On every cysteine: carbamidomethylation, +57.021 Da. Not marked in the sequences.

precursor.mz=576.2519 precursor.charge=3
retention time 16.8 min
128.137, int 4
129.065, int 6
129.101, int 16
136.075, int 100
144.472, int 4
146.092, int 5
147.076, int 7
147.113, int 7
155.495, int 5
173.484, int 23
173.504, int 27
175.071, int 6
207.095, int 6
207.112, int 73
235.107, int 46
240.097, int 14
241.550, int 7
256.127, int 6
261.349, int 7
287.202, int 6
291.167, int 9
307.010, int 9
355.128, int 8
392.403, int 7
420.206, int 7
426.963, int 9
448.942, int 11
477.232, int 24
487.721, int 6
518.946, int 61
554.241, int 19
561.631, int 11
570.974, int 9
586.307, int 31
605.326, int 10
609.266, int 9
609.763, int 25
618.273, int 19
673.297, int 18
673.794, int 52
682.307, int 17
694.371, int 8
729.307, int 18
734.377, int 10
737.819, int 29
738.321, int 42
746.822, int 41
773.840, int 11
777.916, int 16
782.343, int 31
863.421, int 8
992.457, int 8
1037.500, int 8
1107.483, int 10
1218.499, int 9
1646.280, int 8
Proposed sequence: YAEQQDEEEKGEGSK (confident, 99%)
PTMs: none | Theoretical neutral mass: 1725.7330 Da | Precursor mass error: +0.5 ppm | Matched intensity: 65% | Bond coverage: 13 of 14 | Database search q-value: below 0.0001 | Protein match: ATP-dependent RNA helicase DHX29 (Dhx29, Q6PGC1) | Position in protein: 234-248 | Taxon: Mus musculus | Residues the ladder does not order: G13-S14
Peaks accounted for:
136.075: Y immonium
207.112: a2
673.794: y12-NH3++
235.107: b2
738.321: y13-NH3++
746.822: y13++
782.343: y14++
737.819: y13-H2O++
609.763: y11-NH3++
477.232: y5
618.273: y11++
554.241: y10++
673.297: y12-H2O++
682.307: y12++
129.101: y1-H2O
773.840: y14-NH3++
1107.483: y10
734.377: y7
605.326: y6
609.266: y11-H2O++
1218.499: y11-NH3
291.167: y3
863.421: y8
992.457: y9
420.206: y4
147.113: y1
487.721: y9-H2O++

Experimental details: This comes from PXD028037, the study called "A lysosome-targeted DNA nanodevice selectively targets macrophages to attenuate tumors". The specimen is from Mus musculus. Protein cleavage by trypsin. Instrument = Orbitrap Fusion Lumos; fragmentation = HCD.